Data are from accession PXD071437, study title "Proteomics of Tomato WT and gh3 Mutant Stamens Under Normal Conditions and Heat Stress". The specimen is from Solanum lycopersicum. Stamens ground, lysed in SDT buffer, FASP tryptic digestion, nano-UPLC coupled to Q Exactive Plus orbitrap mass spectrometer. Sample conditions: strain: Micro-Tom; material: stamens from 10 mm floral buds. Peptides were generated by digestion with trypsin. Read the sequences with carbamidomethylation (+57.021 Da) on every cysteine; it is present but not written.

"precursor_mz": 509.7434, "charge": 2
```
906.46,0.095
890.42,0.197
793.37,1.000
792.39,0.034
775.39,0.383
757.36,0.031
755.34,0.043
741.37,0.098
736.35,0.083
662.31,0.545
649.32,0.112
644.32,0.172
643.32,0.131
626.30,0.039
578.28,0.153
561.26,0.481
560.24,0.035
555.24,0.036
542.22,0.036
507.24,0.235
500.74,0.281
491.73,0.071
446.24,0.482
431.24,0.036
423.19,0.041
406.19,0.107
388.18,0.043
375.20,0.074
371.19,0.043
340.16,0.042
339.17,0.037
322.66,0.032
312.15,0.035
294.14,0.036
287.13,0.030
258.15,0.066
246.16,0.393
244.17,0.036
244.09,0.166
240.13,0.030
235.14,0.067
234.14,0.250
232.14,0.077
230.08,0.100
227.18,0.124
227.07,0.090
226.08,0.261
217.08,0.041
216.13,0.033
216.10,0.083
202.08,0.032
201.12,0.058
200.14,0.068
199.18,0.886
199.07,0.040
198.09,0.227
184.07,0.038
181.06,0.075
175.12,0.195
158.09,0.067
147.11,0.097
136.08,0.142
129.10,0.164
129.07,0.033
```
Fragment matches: 175.12 = y(1), 246.16 = y(2), 375.20 = y(3), 446.24 = y(4), 561.26 = y(5), 662.31 = y(6), 775.39 = y(7), 890.42 = y(8), 244.09 = b(2), 158.09 = y(1)-NH3, 226.08 = b(2)-H2O, 227.07 = b(2)-NH3, 339.17 = b(3)-H2O, 555.24 = b(5)-H2O, 216.10 = a(2), 500.74 = p-H2O²⁺, 199.07 = int TD-H2O, 217.08 = int TD
Best match: QDLTDAEAR (0.99)
PTMs: none; Bond coverage: 8 of 8; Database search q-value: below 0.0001; From protein: ACB domain-containing protein (LOC101247861, A0A3Q7F802); Protein's organism: Solanum lycopersicum; Measured neutral mass: 1017.472 Da
Apparently also in the isolation window: LIGSAATGDSK (2+, m/z 510.27): 147.11 = y(1), 227.18 = b(2), 234.14 = y(2), 406.19 = y(4), 507.24 = y(5), 578.28 = y(6), 649.32 = y(7), 736.35 = y(8), 793.37 = y(9), 906.46 = y(10)